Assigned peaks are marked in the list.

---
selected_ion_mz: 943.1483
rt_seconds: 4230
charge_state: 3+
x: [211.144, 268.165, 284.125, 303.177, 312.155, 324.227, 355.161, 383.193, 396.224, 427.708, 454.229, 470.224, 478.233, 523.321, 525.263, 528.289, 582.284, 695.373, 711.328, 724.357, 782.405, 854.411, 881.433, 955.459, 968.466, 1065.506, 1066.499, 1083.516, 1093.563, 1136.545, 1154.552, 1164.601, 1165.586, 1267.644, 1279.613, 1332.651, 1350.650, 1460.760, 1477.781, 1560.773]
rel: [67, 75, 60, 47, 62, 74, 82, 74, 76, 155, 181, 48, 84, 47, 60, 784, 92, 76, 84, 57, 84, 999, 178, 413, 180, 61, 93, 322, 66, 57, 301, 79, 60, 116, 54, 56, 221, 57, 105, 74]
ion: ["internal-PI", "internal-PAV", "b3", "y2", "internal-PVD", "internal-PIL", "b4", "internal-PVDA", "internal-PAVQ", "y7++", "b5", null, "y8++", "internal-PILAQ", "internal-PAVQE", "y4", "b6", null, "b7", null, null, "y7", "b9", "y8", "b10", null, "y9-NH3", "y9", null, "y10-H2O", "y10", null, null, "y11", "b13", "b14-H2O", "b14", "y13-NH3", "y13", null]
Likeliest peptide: GEPAVQEGLSPVDAPILAQTPNDPQQR
Confidence in the match: near certain, 99%
Modifications: none
Calculated monoisotopic mass: 2826.4148 Da
Source protein: ABC polyamine transporter, periplasmic substrate-binding protein (Pden_4502, A1BAM2)
Residues: 320-346
Organism: Paracoccus denitrificans
Neutral mass: 2826.423 Da
Stretches of unproven order: G1-P3, G8-L9, P11-D13, P15-I16, P21-D23, P24-Q25, Q26-R27

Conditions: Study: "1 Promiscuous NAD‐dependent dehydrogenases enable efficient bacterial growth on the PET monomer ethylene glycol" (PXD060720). In terms of species, the sample is from Paracoccus denitrificans SD1. Conditions of this sample: material: cells. The proteins underwent trypsin digestion. Instrument = Orbitrap Exploris 480; fragmentation = HCD.